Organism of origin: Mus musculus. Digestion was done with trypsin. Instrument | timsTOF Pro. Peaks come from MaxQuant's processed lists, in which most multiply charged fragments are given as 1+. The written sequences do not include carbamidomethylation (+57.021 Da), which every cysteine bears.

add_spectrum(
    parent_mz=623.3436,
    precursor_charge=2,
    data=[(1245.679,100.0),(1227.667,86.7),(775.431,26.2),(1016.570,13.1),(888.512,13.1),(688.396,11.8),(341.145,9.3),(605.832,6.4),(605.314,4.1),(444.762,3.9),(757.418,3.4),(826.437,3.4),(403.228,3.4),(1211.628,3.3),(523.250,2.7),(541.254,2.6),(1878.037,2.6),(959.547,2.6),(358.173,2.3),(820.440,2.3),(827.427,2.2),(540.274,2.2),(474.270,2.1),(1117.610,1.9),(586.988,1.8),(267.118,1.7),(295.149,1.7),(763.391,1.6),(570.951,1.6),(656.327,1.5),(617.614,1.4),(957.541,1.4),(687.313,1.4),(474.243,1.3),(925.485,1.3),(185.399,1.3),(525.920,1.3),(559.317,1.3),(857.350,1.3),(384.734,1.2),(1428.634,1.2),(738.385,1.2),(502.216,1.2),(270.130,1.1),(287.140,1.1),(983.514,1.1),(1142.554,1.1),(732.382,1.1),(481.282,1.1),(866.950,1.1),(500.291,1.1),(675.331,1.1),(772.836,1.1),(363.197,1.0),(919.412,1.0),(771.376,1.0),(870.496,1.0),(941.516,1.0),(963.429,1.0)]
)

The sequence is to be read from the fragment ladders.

The neutral mass calculated from the precursor m/z 623.3436 and charge 2+ is 1244.673 Da.

y fragments, read from the C-terminus, starting with one water and one proton (19.018):
y 403.228: +384.210 = a gap (residues unknown)
y 474.270: +71.042 = A
y 688.396: +214.126 = possibly L/I + T
y 775.431: +87.035 = S
y 888.512: +113.081 = L/I
y 959.547: +71.035 = A
y 1016.570: +57.023 = G
y 1117.610: +101.040 = T
From the last y ion up to MH+: 128.07 = Q

The b series goes from the N-terminus, and its starting value is a proton (1.007):
b 287.140: +286.133 = a gap (residues unknown)
b 358.173: +71.033 = A

That gives QTGALS[gap 214.126]A[gap 384.210]; these steps do not settle the rest. Read L as L or I.

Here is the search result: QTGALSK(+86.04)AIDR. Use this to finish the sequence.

K(+86.04) weighs 214.132, for the gap of 214.126.
IDR weighs 384.212, for the gap of 384.210.
The peptide's calculated mass is 1244.672 Da.

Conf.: 90%
Peak labels: 403.228 y3 | 474.270 y4 | 688.396 y5 | 775.431 y6 | 888.512 y7 | 444.762 y7(2+) | 959.547 y8 | 1016.570 y9 | 1117.610 y10 | 559.317 y10(2+) | 287.140 b3 | 358.173 b4 | 757.418 y6-18 | 870.496 y7-18 | 341.145 b4-17 | 540.274 b6-18 | 541.254 b6-17 | 826.437 b8-17 | 1245.679 precursor